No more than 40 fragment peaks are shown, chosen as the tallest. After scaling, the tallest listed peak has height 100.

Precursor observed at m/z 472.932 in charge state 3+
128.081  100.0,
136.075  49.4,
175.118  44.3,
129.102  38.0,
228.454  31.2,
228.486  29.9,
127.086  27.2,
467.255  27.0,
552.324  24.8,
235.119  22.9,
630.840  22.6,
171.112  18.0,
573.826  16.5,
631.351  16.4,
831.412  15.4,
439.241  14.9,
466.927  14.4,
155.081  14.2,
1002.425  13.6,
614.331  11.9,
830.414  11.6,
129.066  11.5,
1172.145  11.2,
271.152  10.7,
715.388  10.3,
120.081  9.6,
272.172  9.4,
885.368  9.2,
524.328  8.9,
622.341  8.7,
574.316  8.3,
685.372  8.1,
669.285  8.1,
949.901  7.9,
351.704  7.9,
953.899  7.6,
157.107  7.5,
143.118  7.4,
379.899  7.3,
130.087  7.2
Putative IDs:
1. RNPALYASNVRR (0.99)
PTMs: none
Elemental formula: C60H101N23O17
Theoretical neutral mass: 1415.7746 Da
Explained intensity: 38%
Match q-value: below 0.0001
Protein: Lysophosphatidylcholine acyltransferase 1 (LPCAT1, Q8NF37)
Position in protein: 285-296
Organism: Homo sapiens
Neutral mass: 1415.774 Da
Order not shown by the fragments: P3-A4, A7-R11
Explained peaks: 136.075 immonium Y, 157.107 y1-H2O, 175.118 y1, 271.152 b2, 351.704 y6(2+), 439.241 b4, 466.927 precursor-H2O(3+), 467.255 precursor-NH3(3+), 524.328 a5, 552.324 b5, 573.826 y10(2+), 614.331 y5-NH3, 630.840 y11(2+), 685.372 y6-NH3, 715.388 b6

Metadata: Material from Homo sapiens was analysed. Conditions of this sample: strain: HEK-293T; material: nuclear extract; extract: mNeonGreen-Trap immunoprecipitation. The protease here was trypsin. Instrument and fragmentation method: Orbitrap Exploris 480, HCD.